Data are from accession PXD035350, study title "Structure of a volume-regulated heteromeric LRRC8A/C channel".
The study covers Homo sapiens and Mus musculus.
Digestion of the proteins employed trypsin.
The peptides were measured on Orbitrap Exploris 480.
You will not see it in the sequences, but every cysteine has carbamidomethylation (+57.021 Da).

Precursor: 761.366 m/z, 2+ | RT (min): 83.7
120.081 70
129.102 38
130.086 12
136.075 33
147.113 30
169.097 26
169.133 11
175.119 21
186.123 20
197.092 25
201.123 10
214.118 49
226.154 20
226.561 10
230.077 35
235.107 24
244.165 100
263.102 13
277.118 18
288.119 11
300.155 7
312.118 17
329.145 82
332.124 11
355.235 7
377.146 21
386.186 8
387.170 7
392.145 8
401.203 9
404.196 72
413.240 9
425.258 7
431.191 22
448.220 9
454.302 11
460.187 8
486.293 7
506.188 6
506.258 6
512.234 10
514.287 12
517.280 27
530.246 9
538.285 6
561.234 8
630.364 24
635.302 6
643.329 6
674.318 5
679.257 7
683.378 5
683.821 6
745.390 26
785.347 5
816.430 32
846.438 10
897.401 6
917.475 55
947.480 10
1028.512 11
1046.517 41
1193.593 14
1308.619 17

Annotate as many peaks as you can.
y(1)+ (147.113), y(2)+ (244.165), y(3)+ (404.196), y(4)+ (517.280), y(5)+ (630.364), y(6)+ (745.390), y(7)+ (816.430), y(8)+ (917.475), y(9)+ (1046.517), y(10)+ (1193.593), y(11)+ (1308.619), b(2)+ (214.118), b(3)+ (329.145), y(1)-H2O+ (129.102), y(1)-NH3+ (130.086), y(2)-H2O+ (226.154), y(3)-H2O+ (386.186), y(3)-NH3+ (387.170), y(9)-H2O+ (1028.512), b(2)-NH3+ (197.092), b(3)-NH3+ (312.118), a(2)+ (186.123), ND internal (230.077), DF-CO internal (235.107), DF internal (263.102), FE internal (277.118), TAD internal (288.119), ADI internal (300.155), NDF internal (377.146), DFE internal (392.145), TADI internal (401.203), ADIL internal (413.240), NDFE internal (506.188), F immonium (120.081)

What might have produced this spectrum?
VNDFETADILCPK
Chance of being right: 99%

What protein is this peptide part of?
Kinetochore protein Nuf2 (NUF2, Q9BZD4, Homo sapiens), residues 101 to 113.

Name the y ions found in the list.
y1, y2, y3, y4, y5, y6, y7, y8, y9, y10 and y11.

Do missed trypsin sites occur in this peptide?
Missed sites: 0.

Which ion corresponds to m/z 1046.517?
The peak at m/z 1046.517 comes from y(9)+, that is, the last 9 residues (ETADILCPK), charge 1+.